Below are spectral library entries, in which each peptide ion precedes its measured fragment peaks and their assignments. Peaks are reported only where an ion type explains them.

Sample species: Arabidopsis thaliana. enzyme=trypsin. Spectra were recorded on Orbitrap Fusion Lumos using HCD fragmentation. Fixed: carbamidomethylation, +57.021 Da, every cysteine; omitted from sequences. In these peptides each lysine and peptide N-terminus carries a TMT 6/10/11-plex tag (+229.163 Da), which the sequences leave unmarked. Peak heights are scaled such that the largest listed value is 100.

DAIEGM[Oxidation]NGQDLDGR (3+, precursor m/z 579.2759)
(232.141 : 100) "y2+"
(529.320 : 65) "b3+"
(416.235 : 62) "b2+"
(658.363 : 49) "b4+"
(575.280 : 46) "y5+"
(460.253 : 34) "y4+"
(230.170 : 28) "intact tag"
(760.361 : 28) "y7+"
(347.168 : 25) "y3+"
(715.385 : 22) "b5+"
(703.336 : 20) "y6+"
(345.198 : 17) "b1+"
(158.092 : 16) "y1-NH3+"
(501.325 : 13) "a3+"
(686.314 : 11) "y6-NH3+"
(443.230 : 11) "y4-NH3+"
(630.369 : 8) "a4+"
(330.142 : 8) "y3-NH3+"
(175.119 : 7) "y1+"
Assignment confidence: very strong, 99%